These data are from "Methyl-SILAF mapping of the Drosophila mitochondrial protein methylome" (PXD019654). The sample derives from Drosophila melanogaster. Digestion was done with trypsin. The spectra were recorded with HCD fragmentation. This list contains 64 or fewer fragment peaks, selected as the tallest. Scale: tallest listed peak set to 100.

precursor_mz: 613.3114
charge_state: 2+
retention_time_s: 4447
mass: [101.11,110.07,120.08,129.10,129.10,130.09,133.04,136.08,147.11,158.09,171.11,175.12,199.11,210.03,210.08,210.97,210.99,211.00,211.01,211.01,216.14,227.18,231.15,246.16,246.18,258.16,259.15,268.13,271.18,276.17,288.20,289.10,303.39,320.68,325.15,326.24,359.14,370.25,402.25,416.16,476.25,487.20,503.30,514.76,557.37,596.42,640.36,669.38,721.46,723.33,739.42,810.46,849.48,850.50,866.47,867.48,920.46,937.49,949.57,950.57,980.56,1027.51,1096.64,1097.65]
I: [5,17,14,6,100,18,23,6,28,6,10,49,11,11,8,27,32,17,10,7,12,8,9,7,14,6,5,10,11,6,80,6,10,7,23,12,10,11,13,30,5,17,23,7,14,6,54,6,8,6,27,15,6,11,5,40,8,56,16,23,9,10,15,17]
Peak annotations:
  640.36 y6
  175.12 y1
  867.48 y9
  416.16 b4
  739.42 y7
  133.04 imm. C(cam)
  503.30 y5
  487.20 b5
  110.07 imm. H
  810.46 y8
  402.25 y4
  199.11 b2
  1027.51 y10
  171.11 a2
  359.14 b3
  246.16 y2
  320.68 y6++
  849.48 y9-H2O
  158.09 y1-NH3
  723.33 b7
  289.10 internal-C(cam)GA
Best candidate: (fo)-GLC(cam)GAVHTGVAR - good, 90%
Mods: formylation on the N-terminus and carbamidomethylation on C3 | Molecular formula: C50H84N18O16S | Theoretical neutral mass: 1224.6033 Da | Mass error: +4.0 ppm | Share of listed intensity explained: 35% | Backbone bonds with an ion: 9 of 11 | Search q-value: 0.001 | Protein match: ATP synthase subunit gamma, mitochondrial (ATPsyngamma, O01666) | Residues: 103-114 | Taxon: Drosophila melanogaster | Measured neutral mass: 1224.608 Da